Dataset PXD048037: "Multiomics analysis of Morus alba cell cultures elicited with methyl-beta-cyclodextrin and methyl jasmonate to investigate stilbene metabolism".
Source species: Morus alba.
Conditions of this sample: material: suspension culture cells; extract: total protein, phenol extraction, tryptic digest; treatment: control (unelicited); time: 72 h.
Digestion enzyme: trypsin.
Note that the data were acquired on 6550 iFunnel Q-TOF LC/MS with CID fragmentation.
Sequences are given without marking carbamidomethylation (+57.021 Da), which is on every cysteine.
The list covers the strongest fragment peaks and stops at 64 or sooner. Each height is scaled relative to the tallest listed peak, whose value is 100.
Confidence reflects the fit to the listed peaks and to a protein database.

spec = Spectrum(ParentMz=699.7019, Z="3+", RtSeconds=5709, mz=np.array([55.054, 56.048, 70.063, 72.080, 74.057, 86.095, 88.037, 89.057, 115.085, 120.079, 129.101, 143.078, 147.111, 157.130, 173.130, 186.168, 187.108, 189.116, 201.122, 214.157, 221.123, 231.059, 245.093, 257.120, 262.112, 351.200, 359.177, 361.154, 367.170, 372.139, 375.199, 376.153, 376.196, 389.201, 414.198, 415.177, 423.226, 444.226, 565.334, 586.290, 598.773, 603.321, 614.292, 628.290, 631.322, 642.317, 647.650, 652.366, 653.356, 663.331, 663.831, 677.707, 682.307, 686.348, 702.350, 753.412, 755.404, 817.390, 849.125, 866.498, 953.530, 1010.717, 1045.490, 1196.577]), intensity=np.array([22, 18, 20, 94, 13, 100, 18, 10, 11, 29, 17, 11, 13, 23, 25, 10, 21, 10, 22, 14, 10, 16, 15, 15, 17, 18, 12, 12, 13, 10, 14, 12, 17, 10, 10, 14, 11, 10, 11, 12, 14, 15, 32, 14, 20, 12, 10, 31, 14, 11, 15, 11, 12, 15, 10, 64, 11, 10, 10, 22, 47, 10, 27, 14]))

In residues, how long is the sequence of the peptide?
Residues: 20.

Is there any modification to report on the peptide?
Modifications to report: none.

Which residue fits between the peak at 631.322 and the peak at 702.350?
The peaks are 71.028 apart, matching alanine (A) with residue mass 71.037.

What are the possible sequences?
* AANFNIALDDVSITSLTFGK | 99%

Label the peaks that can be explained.
147.111 → y1
351.200 → y3
565.334 → y5
652.366 → y6
753.412 → y7
866.498 → y8
953.530 → y9
257.120 → b3
631.322 → b6
702.350 → b7
1045.490 → b10
129.101 → y1-H2O
187.108 → y2-NH3
614.292 → b6-NH3
115.085 → a2
603.321 → a6
173.130 → int. SI-CO
201.122 → int. SI
231.059 → int. DD
375.199 → int. FNI
389.201 → int. SITS
72.080 → imm. V
86.095 → imm. L/I
120.079 → imm. F